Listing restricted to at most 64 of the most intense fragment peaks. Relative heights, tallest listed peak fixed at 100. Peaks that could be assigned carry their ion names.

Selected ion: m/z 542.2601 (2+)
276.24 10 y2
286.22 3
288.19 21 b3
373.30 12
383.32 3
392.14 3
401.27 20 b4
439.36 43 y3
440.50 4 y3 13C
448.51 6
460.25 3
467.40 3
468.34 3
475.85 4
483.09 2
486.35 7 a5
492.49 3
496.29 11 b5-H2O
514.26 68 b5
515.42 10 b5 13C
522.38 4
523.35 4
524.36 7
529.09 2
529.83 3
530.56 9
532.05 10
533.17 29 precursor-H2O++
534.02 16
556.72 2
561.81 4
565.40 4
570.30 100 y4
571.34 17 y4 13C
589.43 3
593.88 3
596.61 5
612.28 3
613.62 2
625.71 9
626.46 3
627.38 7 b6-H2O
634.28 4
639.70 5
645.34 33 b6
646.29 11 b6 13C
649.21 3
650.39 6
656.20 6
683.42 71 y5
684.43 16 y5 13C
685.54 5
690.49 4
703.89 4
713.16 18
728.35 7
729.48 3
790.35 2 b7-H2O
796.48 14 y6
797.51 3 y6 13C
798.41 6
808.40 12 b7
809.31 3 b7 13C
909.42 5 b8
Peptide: DGDLLMYTR [confident]
Error: -0.9 ppm
Bond coverage: 6 of 8
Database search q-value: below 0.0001
Residues the ladder does not order: D1-D3

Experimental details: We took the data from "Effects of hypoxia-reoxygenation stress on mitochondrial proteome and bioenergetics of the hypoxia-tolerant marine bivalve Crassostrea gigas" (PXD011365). The sample is from Magallana gigas. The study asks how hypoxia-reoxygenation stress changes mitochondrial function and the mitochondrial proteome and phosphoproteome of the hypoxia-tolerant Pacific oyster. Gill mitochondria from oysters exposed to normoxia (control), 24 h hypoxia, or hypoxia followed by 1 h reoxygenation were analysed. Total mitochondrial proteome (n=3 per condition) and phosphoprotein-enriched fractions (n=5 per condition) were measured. Sample conditions: material: gill mitochondria; extract: phosphoprotein-enriched mitochondrial proteins. Protease for the digest: trypsin. The fragment scans are low resolution (about ±0.5 m/z).